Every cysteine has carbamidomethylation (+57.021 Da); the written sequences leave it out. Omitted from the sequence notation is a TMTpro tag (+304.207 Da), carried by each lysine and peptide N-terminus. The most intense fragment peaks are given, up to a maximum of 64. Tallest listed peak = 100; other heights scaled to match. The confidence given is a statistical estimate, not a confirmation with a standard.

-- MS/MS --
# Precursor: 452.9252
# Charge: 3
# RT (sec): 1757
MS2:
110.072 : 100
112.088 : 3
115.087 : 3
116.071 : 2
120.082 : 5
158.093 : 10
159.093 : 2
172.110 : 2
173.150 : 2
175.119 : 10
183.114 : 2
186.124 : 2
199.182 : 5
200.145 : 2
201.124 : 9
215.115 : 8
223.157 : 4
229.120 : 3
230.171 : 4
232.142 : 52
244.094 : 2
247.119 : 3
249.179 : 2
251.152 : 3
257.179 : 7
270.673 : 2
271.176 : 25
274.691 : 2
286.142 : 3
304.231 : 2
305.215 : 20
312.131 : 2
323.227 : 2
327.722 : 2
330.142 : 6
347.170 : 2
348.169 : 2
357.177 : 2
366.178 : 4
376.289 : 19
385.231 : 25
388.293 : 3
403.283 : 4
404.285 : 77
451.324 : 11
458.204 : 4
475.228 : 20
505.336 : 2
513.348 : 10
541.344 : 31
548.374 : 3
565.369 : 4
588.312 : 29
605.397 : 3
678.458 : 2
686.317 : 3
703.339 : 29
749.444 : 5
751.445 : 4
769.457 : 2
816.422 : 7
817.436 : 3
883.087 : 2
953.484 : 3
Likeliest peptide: VHIDIGADGR, probability 99%
Elemental formula: C52[13C]7H98N16[15N]2O18
Precursor error: +4.1 ppm
Taxon: Mus musculus
Residues whose order the peaks leave open: G6-A7
Peak assignments: 110.072 [Imm-H] | 112.088 [Imm-R-NH3] | 158.093 [y1-NH3] | 175.119 [y1] | 201.124 [int ID-CO] | 215.115 [y2-NH3] | 223.157 [int HI-CO] | 229.120 [int ID] | 232.142 [y2] | 244.094 [int GAD] | 251.152 [int HI] | 271.176 [b2^2+] | 286.142 [int DIG] | 305.215 [cleaved tag] | 327.722 [b3^2+] | 330.142 [y3-NH3] | 347.170 [y3] | 357.177 [int DIGA] | 366.178 [int HID] | 376.289 [a1] | 385.231 [b4^2+] | 404.285 [b1] | 458.204 [y5-NH3] | 475.228 [y5] | 513.348 [a2] | 541.344 [b2] | 588.312 [y6] | 686.317 [y7-NH3] | 703.339 [y7] | 751.445 [b4-H2O] | 769.457 [b4] | 816.422 [y8] | 953.484 [y9]

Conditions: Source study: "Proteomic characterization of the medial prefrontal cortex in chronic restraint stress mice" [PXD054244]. Source organism: Mus musculus. Experimental condition: material: medial prefrontal cortex. The protease here was trypsin. The data come from Orbitrap Fusion Lumos.